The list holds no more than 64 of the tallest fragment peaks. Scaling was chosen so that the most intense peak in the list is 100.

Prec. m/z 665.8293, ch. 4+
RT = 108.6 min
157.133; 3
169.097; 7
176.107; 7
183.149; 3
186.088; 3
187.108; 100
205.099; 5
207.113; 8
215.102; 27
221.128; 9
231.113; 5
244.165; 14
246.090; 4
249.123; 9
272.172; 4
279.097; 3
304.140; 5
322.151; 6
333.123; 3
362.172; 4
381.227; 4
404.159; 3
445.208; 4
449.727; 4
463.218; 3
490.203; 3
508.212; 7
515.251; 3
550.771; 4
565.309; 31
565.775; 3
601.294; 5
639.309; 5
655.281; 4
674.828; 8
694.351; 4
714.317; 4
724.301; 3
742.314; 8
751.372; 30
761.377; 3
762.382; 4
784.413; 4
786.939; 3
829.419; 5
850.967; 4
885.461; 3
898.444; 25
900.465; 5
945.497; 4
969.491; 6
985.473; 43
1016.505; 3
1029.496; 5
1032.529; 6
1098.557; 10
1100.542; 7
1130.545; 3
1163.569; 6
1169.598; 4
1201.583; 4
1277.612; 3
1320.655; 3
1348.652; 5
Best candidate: DVFTMGARPIASMNALSFGEPSHPK
Certainty: 0.99
PTMs: none | Monoisotopic mass: 2659.2887 Da | Mass error: -0.2 ppm | Explained intensity: 68% | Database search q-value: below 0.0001 | Protein's organism: Ruegeria pomeroyi | Measured neutral mass: 2659.288 Da
Fragment matches:
186.088	NA internal
187.108	a2+
205.099	FG internal
215.102	b2+
221.128	FT-CO internal
231.113	FT-H2O internal
244.165	y2+
246.090	MN internal
249.123	FT internal
304.140	PSH-H2O internal
322.151	PSH internal
333.123	SMN internal
362.172	b3+
381.227	y3+
404.159	ASMN internal
445.208	b4-H2O+
449.727	y8++
463.218	b4+
565.309	y5+
694.351	y6+
751.372	y7+
829.419	b16-H2O++
898.444	y8+
985.473	y9+
1098.557	y10+
1169.598	y11+

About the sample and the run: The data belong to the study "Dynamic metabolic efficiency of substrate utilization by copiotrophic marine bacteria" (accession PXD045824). Species listed for the study: Alteromonas macleodii and Ruegeria pomeroyi DSS-3. Proteins were digested with trypsin. The mass spectrometer used for acquisition was Orbitrap Fusion.